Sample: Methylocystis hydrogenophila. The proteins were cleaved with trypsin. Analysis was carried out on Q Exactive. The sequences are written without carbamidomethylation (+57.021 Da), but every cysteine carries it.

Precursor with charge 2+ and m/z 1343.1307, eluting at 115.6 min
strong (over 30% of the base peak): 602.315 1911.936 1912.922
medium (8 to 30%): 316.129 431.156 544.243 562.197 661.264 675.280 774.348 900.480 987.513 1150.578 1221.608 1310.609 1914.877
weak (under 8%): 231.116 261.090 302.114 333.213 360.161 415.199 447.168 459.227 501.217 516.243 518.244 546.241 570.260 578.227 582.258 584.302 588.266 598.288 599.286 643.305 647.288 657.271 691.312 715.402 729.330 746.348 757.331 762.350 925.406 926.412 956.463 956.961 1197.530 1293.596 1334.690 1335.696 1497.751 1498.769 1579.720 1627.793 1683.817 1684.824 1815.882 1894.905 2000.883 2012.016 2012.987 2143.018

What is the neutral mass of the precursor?
Computed: 2684.247 Da. Method: (m/z − 1.00728) × 2.

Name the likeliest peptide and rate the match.
LDWEMVPMGEYLAYSGQLPGDSVK
How sure: almost certain

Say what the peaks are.
333.213: y3
360.161: EMV internal
415.199: b3
431.156: DWE internal
447.168: WEM internal
516.243: a4
544.243: b4
546.241: WEMV internal
562.197: DWEM internal
578.227: PMGEY internal
584.302: y6-H2O
602.315: y6
647.288: a5
657.271: b5-H2O
675.280: b5
691.312: PMGEYL internal
715.402: y7
774.348: b6
900.480: y9
956.463: y18++
956.961: y18++ isotope
987.513: y10
1150.578: y11
1221.608: y12
1334.690: y13
1335.696: y13 isotope
1497.751: y14
1683.817: y16
1684.824: y16 isotope
1894.905: y18-NH3
1911.936: y18

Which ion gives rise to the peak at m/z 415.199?
Identity of m/z 415.199: b3 - the first 3 residues (LDW), charge 1+.

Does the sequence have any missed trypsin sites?
None present.

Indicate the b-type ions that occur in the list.
b3, b4, b5 and b6.

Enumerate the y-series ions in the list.
y3, y6, y7, y9, y10, y11, y12, y13, y14, y16 and y18.